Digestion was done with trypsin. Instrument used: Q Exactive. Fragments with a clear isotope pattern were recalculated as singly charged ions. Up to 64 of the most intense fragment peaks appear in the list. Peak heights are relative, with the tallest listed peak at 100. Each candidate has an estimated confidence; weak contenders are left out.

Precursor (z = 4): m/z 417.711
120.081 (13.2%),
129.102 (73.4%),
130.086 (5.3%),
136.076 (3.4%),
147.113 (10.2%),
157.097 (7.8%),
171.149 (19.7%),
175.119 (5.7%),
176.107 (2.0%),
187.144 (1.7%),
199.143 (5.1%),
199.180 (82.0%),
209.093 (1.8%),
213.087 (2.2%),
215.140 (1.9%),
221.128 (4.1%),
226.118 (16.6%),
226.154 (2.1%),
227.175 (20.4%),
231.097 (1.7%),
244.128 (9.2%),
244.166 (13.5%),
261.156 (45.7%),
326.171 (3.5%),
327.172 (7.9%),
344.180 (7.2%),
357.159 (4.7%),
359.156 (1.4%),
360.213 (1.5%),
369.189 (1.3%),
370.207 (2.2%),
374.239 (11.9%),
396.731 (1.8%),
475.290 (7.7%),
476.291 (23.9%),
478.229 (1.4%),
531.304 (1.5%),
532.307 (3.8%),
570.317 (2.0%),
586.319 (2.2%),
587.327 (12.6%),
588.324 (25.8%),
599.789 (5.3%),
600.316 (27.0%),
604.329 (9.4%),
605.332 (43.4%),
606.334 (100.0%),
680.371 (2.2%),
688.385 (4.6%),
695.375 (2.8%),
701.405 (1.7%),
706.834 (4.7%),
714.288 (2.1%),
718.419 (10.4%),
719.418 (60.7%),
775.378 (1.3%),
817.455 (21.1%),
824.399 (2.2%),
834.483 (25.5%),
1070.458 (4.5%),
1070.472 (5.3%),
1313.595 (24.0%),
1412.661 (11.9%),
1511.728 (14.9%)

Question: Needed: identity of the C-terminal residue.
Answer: Lysine, i.e. K.

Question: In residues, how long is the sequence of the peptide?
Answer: 15 residues.

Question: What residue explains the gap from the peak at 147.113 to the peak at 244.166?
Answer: Observed 97.053, residue mass 97.053, matched to proline (P).

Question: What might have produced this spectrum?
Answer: GVVVDKDMSHPQMPK (confidence 0.99)

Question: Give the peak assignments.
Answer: 129.10 a2 | 600.32 y5 | 1313.60 y11 | 1511.73 y13 | 244.17 y2 | 1412.66 y12 | 147.11 y1 | 157.10 b2 | 130.09 y1-NH3 | 1070.47 y9 | 599.79 y10^2+ | 706.83 y12^2+ | 357.16 int PQM | 695.38 b7-H2O | 824.40 y7 | 226.15 y2-H2O | 478.23 y8^2+ | 359.16 int DKD | 369.19 y6^2+

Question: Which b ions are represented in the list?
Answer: b2.

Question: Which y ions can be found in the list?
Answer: y1, y2, y5, y6, y7, y8, y9, y10, y11, y12 and y13.